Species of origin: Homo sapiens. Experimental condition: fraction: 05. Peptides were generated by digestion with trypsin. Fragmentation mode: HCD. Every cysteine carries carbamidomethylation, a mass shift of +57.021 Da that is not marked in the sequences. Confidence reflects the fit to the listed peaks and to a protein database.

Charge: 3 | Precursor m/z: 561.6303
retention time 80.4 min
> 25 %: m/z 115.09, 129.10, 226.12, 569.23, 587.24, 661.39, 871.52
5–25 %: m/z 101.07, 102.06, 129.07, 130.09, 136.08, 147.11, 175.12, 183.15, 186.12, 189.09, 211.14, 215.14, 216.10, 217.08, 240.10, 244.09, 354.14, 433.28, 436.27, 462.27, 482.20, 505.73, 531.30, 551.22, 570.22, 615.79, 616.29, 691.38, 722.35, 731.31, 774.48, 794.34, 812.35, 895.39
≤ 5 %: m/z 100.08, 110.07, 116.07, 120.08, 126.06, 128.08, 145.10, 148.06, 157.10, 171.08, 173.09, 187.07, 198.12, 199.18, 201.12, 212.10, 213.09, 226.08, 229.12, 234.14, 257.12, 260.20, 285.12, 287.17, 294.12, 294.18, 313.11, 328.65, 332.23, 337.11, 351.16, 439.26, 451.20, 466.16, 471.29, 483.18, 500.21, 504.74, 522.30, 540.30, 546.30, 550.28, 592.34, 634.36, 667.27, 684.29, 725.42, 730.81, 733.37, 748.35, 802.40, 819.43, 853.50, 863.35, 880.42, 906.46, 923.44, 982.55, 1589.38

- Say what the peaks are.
    147.11 y1
  332.23 y3
  433.28 y4
  661.39 y6
  774.48 y7
  871.52 y8
  436.27 y8 2+
  592.34 y11 2+
  257.12 b2
  500.21 b4
  587.24 b5
  684.29 b6
  812.35 b7
  129.10 y1-H2O
  130.09 y1-NH3
  982.55 y9-NH3
  540.30 y10-NH3 2+
  240.10 b2-NH3
  354.14 b3-NH3
  482.20 b4-H2O
  483.18 b4-NH3
  569.23 b5-H2O
  570.22 b5-NH3
  667.27 b6-NH3
  794.34 b7-H2O
  101.07 a1
  183.15 PL-CO internal
  186.12 GK internal
  189.09 ES-CO internal
  198.12 PQ-CO internal
  201.12 VE-CO internal
  211.14 PL internal
  216.10 NE-CO internal
  217.08 ES internal
  226.08 NE-H2O internal
  226.12 PQ internal
  229.12 VE internal
  244.09 NE internal
  287.17 TGK internal
  439.26 PLVE internal
  102.06 immonium E

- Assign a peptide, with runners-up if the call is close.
  1. QQNESPQPLVETGKK, 99%